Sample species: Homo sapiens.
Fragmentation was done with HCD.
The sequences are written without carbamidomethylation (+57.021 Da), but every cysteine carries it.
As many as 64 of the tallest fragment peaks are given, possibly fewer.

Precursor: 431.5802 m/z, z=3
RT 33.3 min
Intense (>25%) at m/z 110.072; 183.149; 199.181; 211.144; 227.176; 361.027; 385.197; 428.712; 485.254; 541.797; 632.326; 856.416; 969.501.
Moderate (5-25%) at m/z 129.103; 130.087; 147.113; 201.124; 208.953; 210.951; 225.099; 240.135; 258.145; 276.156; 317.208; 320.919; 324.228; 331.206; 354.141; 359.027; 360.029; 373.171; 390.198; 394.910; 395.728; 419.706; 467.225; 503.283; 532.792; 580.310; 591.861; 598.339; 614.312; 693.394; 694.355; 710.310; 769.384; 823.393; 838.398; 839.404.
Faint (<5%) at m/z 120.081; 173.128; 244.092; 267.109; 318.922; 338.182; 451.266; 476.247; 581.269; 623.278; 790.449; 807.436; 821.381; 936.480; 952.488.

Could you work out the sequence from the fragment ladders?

Precursor record: m/z 431.5802 | charge 3+ | neutral mass 1291.719 Da.

y-ion ladder, read starting at the C-terminus, from H2O plus a proton (19.018):
y1 147.113: +128.095 = K
y2 276.156: +129.043 = a mass that would fit E
y3 390.198: +114.042 = N
y4 503.283: +113.085 = L/I
y5 632.326: +129.043 = E
y6 769.384: +137.058 = H
y7 856.416: +87.032 = S
y8 969.501: +113.085 = L/I
Remainder from the last y ion to MH+: 323.23 = an unresolved gap

b ions in order from the N-terminus, measured from a proton (1.007):
b2 211.144: +210.137 = a gap that may be L/I + P (this step gives no order)
b3 324.228: +113.084 = L/I
b ion 790.449: +466.221 = an unresolved gap

That gives [210.137 Da]LLSHELN[129.043 Da]K; these steps do not settle the rest. Each L may be isoleucine.

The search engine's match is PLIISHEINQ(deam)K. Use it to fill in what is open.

PL weighs 210.137, for the gap of 210.137.
Q(deam) weighs 129.043, for the gap of 129.043.
Calculated mass 1291.714 Da; observed 1291.719 Da.

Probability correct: 0.98
Marked peaks:
110.072  imm(H)
129.103  y1-H2O
130.087  y1-NH3
147.113  y1
173.128  internal IS-CO
183.149  a2
199.181  internal LI-CO
201.124  internal IS
211.144  b2
225.099  internal SH
227.176  internal LI
244.092  internal NQ(deam)
258.145  y2-H2O
267.109  internal HE
276.156  y2
324.228  b3
331.206  b6²⁺
338.182  internal ISH
354.141  internal SHE
373.171  y3-NH3
385.197  y6²⁺
390.198  y3
395.728  b7²⁺
419.706  y7-H2O²⁺
428.712  y7²⁺
451.266  internal IISH
467.225  internal ISHE
476.247  y8-H2O²⁺
485.254  y8²⁺
503.283  y4
532.792  y9-H2O²⁺
541.797  y9²⁺
598.339  y10²⁺
614.312  y5-H2O
632.326  y5
769.384  y6
790.449  b7
838.398  y7-H2O
839.404  y7-H2O+i
856.416  y7
969.501  y8